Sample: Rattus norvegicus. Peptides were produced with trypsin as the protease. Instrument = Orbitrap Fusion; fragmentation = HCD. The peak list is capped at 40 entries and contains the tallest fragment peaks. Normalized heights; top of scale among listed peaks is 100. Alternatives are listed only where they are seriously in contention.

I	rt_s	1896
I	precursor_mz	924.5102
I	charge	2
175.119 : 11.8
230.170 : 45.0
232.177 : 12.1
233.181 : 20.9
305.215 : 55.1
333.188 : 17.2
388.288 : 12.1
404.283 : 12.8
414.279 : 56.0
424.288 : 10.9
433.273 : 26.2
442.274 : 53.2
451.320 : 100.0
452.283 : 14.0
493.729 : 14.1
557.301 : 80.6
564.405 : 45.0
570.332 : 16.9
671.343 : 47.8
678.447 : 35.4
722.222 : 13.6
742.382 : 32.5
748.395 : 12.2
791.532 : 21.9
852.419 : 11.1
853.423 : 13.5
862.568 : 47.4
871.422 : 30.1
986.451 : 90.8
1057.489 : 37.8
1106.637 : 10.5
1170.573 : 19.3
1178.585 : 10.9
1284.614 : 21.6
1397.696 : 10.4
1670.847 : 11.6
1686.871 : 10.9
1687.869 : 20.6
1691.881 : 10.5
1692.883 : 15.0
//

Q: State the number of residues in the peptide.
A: 11 residues in total.

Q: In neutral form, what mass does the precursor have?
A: First m/z − 1.00728, then × 2: 1847.006 Da.

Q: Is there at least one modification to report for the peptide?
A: Yes. On the peptide: a TMTpro tag on the N-terminus and a TMTpro tag on K11.

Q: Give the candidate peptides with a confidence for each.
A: [+304.2071]-HDNAEDALNLK[+304.2071], 99%

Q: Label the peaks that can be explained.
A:
451.320  y1
564.405  y2
678.447  y3
791.532  y4
862.568  y5
1106.637  y7
442.274  b1
557.301  b2
671.343  b3
742.382  b4
871.422  b5
986.451  b6
493.729  b6(2+)
1057.489  b7
1170.573  b8
1284.614  b9
1397.696  b10
414.279  a1
305.215  whole tag

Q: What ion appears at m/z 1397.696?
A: m/z 1397.696: b10, the first 10 residues (HDNAEDALNL), charge 1+.